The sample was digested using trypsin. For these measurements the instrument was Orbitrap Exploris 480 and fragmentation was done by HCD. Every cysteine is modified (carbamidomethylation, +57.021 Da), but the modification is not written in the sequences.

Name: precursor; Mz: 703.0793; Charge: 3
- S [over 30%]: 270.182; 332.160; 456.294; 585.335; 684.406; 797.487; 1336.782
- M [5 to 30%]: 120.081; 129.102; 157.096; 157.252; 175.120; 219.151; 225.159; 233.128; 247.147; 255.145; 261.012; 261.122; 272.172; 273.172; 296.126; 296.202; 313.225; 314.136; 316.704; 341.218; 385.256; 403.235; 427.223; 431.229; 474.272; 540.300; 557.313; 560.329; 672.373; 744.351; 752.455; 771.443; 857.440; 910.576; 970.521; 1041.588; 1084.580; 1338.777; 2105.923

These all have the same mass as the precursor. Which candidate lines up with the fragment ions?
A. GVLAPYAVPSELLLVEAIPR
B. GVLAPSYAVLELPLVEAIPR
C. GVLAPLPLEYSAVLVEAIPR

Answer A: GVLAPYAVPSELLLVEAIPR. Matched b and y ions stand at 15 for A, 10 for B and 10 for C.

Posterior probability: 99%
Ion assignments: y1 = 175.120, y2 = 272.172, y3 = 385.256, y4 = 456.294, y5 = 585.335, y6 = 684.406, y7 = 797.487, y8 = 910.576, y12 = 1336.782, b2 = 157.096, b3 = 270.182, b4 = 341.218, b7 = 672.373, b8 = 771.443, b11 = 1084.580, y2-NH3 = 255.145, a2 = 129.102, a4 = 313.225, int. PY-CO = 233.128, int. PY = 261.122, int. PSE-H2O = 296.126, int. PSE = 314.136, int. APY = 332.160, int. PSEL = 427.223, int. PYAV = 431.229